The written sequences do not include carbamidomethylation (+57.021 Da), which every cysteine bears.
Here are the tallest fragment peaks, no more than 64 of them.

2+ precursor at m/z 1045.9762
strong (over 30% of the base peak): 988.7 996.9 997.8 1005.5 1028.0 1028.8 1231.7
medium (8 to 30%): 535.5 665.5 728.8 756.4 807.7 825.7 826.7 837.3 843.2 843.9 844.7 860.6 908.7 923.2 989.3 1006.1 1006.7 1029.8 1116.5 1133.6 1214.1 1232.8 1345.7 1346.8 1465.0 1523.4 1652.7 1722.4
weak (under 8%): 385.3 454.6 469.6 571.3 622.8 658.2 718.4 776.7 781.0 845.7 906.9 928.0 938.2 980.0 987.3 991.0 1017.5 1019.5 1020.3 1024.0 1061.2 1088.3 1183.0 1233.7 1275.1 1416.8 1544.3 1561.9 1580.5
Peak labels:
- 665.5: y5
- 908.7: y7
- 1005.5: y8
- 1231.7: y10
- 1345.7: y11
- 1416.8: y12
- 781.0: y14++
- 860.6: b9
- 1652.7: b16
- 776.7: y6-NH3
- 1116.5: y9-H2O
- 1133.6: y10-H3PO4
- 385.3: b4-NH3
- 571.3: b6-NH3
- 658.2: b7-NH3
- 718.4: a8
- 996.9: precursor-H3PO4++
- 1232.8: y10 iso1
- 1346.8: y11 iso1
Peptide call: QTTAEGSANPEPDQILS(+79.97)PR
Match confidence: 99%
PTMs: phosphorylation on S17
Precursor mass error: +2.9 ppm
Matched intensity: 42%
Cleavages seen: 8 of 18
From protein: Probable purine permease 18 (PUP18, Q9C508)
Position in protein: 9-27
Neutral mass: 2089.938 Da
Order taken from the database: Q1-E5, G6-S7, P10-E11, D13-Q14, S17-R19

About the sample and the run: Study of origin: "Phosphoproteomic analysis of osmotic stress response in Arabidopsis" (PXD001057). Sample species: Arabidopsis thaliana. The sample: strain: Columbia-0; genotype: wild type; time: 10 d growth, 5 min treatment; medium: modified Murashige and Skoog liquid medium with 1% sucrose; extract: soluble fraction, phosphopeptides enriched by TiO2; fraction: SCX fraction 5. Mass spectrometer used: LTQ Orbitrap. MS2 resolution: low (0.5 m/z tolerance).